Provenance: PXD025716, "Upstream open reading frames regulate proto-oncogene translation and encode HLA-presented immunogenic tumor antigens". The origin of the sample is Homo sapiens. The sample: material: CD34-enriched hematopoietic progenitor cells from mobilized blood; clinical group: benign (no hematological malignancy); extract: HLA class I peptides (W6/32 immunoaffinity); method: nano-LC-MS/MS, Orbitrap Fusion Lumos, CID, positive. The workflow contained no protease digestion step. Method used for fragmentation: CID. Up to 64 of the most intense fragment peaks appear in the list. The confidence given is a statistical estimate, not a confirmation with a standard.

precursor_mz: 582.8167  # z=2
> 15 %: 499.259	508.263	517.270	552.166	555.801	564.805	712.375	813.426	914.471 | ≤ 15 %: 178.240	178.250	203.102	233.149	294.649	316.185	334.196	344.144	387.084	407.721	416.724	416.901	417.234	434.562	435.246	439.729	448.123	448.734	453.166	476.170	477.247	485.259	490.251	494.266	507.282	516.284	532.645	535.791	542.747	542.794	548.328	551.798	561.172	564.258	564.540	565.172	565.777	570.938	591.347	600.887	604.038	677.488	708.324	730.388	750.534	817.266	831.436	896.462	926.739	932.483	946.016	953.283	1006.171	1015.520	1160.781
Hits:
1. EPRYALTTTL | 99%
Modified residues: none
Calculated monoisotopic mass: 1163.6186 Da
Error: +0.2 ppm
Share of listed intensity explained: 30%
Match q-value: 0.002
From protein: MYG1 exonuclease (MYG1, Q9HB07)
Position in protein: 186-195
Stretches of unproven order: E1-A5
Ions assigned: 233.149 y2, 334.196 y3, 435.246 y4, 548.328 y5, 730.388 b6, 831.436 b7, 932.483 b8, 517.270 b9²⁺, 316.185 y3-H2O, 417.234 y4-H2O, 712.375 b6-H2O, 813.426 b7-H2O, 914.471 b8-H2O, 1015.520 b9-H2O, 508.263 b9-H2O²⁺